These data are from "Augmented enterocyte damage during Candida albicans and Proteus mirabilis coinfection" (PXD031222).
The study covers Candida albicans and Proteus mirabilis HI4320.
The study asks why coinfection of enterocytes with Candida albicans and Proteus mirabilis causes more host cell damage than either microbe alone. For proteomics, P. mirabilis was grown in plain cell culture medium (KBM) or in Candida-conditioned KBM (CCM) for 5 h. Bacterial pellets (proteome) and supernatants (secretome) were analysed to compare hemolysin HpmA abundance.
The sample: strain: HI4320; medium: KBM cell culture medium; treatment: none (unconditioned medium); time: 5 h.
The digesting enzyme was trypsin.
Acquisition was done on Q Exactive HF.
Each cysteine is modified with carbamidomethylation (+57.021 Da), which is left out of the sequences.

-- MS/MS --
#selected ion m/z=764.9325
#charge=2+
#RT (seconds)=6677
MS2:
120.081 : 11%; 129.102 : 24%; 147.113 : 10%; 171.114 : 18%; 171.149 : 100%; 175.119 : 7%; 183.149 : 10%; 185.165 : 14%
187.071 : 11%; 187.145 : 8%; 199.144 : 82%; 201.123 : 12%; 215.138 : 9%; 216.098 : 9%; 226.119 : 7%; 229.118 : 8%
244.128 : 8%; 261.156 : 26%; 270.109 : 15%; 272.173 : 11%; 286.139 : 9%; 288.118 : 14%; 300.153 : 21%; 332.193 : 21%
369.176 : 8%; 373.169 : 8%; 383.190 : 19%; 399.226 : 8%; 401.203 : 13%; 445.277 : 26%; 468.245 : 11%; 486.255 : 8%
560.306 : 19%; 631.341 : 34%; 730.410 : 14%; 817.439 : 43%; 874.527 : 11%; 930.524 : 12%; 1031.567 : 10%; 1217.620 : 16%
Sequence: VVIGETISVADLANK, 99%
Formula: C67H117N17O23
Calculated mass: 1527.8508 Da
Precursor error: -0.2 ppm
Share of listed intensity explained: 80%
Peptide ends: one end was not made by the enzyme
Peak identities: 171.15 [a2], 199.14 [b2], 817.44 [y8], 631.34 [y6], 445.28 [y4], 261.16 [y2], 129.10 [y1-18], 300.15 [int(IGE)], 332.19 [y3], 560.31 [y5], 171.11 [int(IG)], 270.11 [int(GET-18)], 730.41 [y7], 288.12 [int(GET)], 401.20 [int(IGET)], 930.52 [y9], 201.12 [int(IS)], 187.07 [int(GE)], 147.11 [y1], 1031.57 [y10], 215.14 [int(TI)], 286.14 [int(VAD)], 373.17 [int(SVAD)], 187.15 [int(TI-28)], 229.12 [int(DL)], 244.13 [y2-17], 399.23 [int(VIGE)]